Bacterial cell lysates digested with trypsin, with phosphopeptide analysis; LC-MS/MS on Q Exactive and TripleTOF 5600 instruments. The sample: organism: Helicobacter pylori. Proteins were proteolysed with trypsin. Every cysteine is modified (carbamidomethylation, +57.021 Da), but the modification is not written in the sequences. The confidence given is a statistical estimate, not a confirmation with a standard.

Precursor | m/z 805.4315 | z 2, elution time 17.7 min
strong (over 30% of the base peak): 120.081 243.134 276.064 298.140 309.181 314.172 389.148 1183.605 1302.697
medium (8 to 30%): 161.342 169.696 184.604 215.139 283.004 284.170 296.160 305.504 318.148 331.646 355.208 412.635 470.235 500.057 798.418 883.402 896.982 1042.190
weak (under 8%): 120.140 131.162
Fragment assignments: 284.170 y2 +HK, 355.208 y3 +A, 470.235 y4 +N(+0.98), 1183.605 y13, 243.134 b2 +EL, 314.172 b3 +A, 296.160 b3-H2O, 215.139 a2
Matches:
- ELAIGGTAVGTGLN(+0.98)AHK - 90%
Modifications: deamidation on N14
Error: +0.8 ppm
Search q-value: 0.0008
Neutral mass: 1608.848 Da